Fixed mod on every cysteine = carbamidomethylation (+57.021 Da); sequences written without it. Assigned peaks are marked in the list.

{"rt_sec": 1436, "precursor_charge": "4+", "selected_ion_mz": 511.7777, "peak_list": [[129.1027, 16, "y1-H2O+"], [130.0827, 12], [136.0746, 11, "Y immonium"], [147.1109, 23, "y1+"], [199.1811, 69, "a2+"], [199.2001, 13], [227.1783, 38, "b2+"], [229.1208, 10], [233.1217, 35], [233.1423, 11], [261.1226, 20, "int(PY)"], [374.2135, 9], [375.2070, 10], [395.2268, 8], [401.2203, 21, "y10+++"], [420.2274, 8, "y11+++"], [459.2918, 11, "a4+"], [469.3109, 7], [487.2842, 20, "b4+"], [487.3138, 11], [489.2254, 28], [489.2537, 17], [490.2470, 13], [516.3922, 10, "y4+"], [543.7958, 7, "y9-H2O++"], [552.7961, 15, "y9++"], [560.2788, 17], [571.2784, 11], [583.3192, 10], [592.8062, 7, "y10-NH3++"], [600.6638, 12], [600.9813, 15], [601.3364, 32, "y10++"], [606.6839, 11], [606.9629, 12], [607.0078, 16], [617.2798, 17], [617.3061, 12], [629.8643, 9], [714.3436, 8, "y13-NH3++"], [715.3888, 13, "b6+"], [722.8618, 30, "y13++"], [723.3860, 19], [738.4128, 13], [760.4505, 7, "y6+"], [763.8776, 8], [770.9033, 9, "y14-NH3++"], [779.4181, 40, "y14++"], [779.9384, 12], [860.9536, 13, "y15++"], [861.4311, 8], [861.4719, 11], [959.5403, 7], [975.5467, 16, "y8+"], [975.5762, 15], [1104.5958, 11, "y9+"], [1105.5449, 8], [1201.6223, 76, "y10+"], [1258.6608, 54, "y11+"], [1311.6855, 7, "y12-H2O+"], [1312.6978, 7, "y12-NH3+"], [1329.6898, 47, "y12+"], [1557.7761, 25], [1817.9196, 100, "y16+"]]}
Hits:
1) LLPYLDAGPENTEDKLKK | 99%
Formula: C92H150N22O30 | Calculated mass: 2043.0888 Da | Precursor error: -3.5 ppm | Precursor neutral mass: 2043.082 Da

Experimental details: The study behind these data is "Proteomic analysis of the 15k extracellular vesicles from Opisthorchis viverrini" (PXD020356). The material is from Opisthorchis viverrini. Recorded for this sample: material: extracellular vesicles pelleting at 15,000 g (microvesicles); extract: EV cargo (luminal) proteins. Proteins were proteolysed with trypsin. The instrument was TripleTOF 6600.